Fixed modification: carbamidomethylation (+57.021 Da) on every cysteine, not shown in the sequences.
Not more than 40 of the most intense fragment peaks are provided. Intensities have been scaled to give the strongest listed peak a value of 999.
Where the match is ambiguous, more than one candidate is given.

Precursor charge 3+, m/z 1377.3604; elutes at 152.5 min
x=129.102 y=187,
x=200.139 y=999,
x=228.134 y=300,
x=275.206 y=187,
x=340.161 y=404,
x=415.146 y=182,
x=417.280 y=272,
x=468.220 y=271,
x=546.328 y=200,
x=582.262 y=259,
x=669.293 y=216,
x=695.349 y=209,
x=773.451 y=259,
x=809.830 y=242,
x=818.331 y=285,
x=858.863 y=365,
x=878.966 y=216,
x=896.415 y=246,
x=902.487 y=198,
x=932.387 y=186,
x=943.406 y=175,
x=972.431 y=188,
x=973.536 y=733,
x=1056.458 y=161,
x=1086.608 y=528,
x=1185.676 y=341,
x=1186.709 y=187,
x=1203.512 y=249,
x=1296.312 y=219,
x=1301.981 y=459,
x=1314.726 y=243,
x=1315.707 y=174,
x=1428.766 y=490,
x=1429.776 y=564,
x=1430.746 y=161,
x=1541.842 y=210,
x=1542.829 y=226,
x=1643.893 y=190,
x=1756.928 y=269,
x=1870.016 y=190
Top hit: NLPGGQQNSSWNFSEDTVVSILNTINEVIAENLEAAKK
Assignment confidence: 0.90
Alternatives: nothing close
Modifications: none | Theoretical neutral mass: 4129.0604 Da | Precursor error: -0.2 ppm | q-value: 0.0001 | Neutral mass: 4129.059 Da
Fragment ions:
* 275.206 = y2+
* 417.280 = y4+
* 546.328 = y5+
* 773.451 = y7+
* 902.487 = y8+
* 973.536 = y9+
* 1086.608 = y10+
* 1185.676 = y11+
* 1314.726 = y12+
* 1428.766 = y13+
* 1541.842 = y14+
* 1756.928 = y16+
* 878.966 = y16++
* 1870.016 = y17+
* 228.134 = b2+
* 695.349 = b7+
* 896.415 = b9+
* 129.102 = y1-H2O+
* 200.139 = a2+
* 340.161 = int. PGGQ
* 468.220 = int. PGGQQ
* 582.262 = int. PGGQQN
* 1429.776 = y13+ iso1

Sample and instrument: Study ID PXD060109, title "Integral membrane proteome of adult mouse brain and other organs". The material is from Mus musculus. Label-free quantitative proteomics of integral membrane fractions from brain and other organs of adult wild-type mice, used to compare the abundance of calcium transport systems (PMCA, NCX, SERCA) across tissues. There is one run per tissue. Recorded for this sample: genotype: wild type; material: bladder; extract: integral membrane fraction (carbonate-extracted); time: adult. Protease used: trypsin.